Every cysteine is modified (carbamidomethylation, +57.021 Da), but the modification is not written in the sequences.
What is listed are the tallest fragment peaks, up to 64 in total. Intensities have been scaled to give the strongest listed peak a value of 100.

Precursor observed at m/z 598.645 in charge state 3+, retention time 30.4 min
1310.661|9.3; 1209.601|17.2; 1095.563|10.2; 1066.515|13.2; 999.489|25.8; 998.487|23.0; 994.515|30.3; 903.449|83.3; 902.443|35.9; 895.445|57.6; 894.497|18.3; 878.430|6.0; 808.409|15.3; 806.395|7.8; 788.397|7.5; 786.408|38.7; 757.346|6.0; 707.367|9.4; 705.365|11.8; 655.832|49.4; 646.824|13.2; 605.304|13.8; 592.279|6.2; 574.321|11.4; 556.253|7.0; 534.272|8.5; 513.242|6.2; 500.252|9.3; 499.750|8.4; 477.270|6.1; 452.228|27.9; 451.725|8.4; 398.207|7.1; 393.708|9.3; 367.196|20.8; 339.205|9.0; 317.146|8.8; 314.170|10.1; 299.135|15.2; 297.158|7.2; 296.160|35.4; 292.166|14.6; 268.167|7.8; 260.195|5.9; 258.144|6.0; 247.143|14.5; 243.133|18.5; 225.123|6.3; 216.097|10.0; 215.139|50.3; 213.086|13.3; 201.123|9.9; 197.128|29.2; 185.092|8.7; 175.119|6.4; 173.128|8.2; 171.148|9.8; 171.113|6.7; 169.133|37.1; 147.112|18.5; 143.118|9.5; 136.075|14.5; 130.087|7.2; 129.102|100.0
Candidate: ELAAVTGGTVSTNSGSSKK
Estimated probability: 0.99
Modified residues: none
Chemical formula: C73H128N22O30
Monoisotopic mass: 1792.9167 Da
Intensity explained: 46%
Neutral mass: 1792.913 Da
Fragment matches: y1-H2O 129.102, y1-NH3 130.087, y1 147.112, a2 215.139, int. TGG 216.097, b2-H2O 225.123, b2 243.133, int. VTG 258.144, b3-H2O 296.160, b3 314.170, int. TGGT 317.146, b4-H2O 367.196, y13++ 605.304, y14-H2O++ 646.824, y14++ 655.832, y15++ 705.365, y7 707.367, y8 808.409, y9 895.445, y10 994.515, y11 1095.563, y13 1209.601, y14 1310.661

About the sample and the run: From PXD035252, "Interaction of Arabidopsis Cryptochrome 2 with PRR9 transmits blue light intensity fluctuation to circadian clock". Derived from Arabidopsis thaliana. Sample details: genotype: PRR9:PRR9-GFP transgenic; material: seedlings; treatment: blue light 40 µmol m-2 s-1; time: 5 h blue light from ZT0 (ZT5); medium: MS medium with 3% sucrose; extract: GFP-Trap immunoprecipitation of PRR9-GFP, on-bead trypsin digest. Proteins were cut into peptides with trypsin. The instrument was Orbitrap Fusion Lumos, and the fragmentation method was HCD.